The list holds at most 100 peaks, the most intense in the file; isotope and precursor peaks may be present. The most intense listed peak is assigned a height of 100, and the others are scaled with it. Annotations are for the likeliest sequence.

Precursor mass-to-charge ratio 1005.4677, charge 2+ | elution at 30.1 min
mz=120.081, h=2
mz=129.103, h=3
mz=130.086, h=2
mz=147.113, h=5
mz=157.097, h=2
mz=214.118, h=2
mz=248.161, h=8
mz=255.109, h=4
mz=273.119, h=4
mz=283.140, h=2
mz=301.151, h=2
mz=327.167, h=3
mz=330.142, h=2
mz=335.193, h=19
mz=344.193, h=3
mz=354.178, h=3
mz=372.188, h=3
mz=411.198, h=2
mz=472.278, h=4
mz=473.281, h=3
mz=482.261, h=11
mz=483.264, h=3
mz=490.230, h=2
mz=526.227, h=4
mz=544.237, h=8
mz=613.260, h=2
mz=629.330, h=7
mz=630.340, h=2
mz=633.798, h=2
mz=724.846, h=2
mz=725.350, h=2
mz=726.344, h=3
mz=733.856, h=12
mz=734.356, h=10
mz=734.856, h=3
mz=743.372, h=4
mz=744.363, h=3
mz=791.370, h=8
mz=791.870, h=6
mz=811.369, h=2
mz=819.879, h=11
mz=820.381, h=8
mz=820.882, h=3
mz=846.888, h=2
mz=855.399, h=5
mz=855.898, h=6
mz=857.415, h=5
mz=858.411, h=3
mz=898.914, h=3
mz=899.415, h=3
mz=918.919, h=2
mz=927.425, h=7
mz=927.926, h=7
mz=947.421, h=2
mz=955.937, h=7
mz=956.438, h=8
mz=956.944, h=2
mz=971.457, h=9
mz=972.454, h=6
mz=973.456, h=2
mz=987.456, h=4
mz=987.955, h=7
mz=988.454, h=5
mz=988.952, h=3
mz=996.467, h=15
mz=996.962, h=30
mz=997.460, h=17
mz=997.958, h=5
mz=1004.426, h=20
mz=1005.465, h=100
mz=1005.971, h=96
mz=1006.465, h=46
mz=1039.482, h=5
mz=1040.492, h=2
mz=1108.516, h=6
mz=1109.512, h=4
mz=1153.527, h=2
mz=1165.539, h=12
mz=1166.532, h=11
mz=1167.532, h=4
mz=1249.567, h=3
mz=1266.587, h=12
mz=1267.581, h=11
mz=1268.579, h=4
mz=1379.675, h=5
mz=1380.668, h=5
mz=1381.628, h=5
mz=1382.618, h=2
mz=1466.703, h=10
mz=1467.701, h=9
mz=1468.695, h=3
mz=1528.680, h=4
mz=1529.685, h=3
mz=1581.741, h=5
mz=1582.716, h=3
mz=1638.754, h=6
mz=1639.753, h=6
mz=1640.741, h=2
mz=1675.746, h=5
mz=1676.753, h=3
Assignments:
120.081	imm(F)
129.103	a2+
130.086	y1-NH3+
147.113	y1+
157.097	b2+
214.118	b3+
248.161	y2+
273.119	internal GGSA
283.140	b4-H2O+
301.151	b4+
335.193	y3+
344.193	a5+
354.178	b5-H2O+
372.188	b5+
411.198	b6-H2O+
482.261	y4+
483.264	y4+ isotope
526.227	b7-H2O+
544.237	b7+
613.260	b8-H2O+
629.330	y5+
630.340	y5+ isotope
633.798	y11++
724.846	y13-H2O++
725.350	y13-H2O++ isotope
726.344	b9-H2O+
733.856	y13++
734.356	y13++ isotope
734.856	y13++ 2nd isotope
743.372	y6+
791.370	y14++
791.870	y14++ isotope
811.369	y15-NH3++
819.879	y15++
820.381	y15++ isotope
820.882	y15++ 2nd isotope
846.888	y16-NH3++
855.399	y16++
855.898	y16++ isotope
857.415	y7+
858.411	y7+ isotope
898.914	y17++
899.415	y17++ isotope
918.919	y18-NH3++
927.425	y18++
927.926	y18++ isotope
947.421	y19-NH3++
955.937	y19++
956.438	y19++ isotope
956.944	y19++ 2nd isotope
971.457	y8+
972.454	y8+ isotope
973.456	y8+ 2nd isotope
996.467	prec-H2O++
996.962	prec-NH3++
997.460	prec-NH3++ isotope
997.958	prec-NH3++ 2nd isotope
1005.465	prec++
1005.971	prec++ isotope
1006.465	prec++ 2nd isotope
1039.482	b12+
1040.492	b12+ isotope
1108.516	y9+
1109.512	y9+ isotope
1153.527	b13+
1165.539	y10+
1166.532	y10+ isotope
1167.532	y10+ 2nd isotope
1249.567	b14-H2O+
1266.587	y11+
1267.581	y11+ isotope
1268.579	y11+ 2nd isotope
1379.675	y12+
1380.668	y12+ isotope
1466.703	y13+
1467.701	y13+ isotope
1468.695	y13+ 2nd isotope
1528.680	b16+
1529.685	b16+ isotope
1581.741	y14+
1638.754	y15+
1639.753	y15+ isotope
1675.746	b17+
1676.753	b17+ isotope
Top candidate: VGGSAGN(deam)SLTGHNNNFFSTK (prob. 99%)
Mods: deamidation on N7
Chemical formula: C85H128N26O31
Monoisotopic mass: 2008.9239 Da
Precursor mass error: -1.5 ppm
Source protein: Ficolin-1 (FCN1, O00602)
Precursor neutral mass: 2008.921 Da

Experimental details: Organism(s): Homo sapiens. Fragment ions were generated by HCD.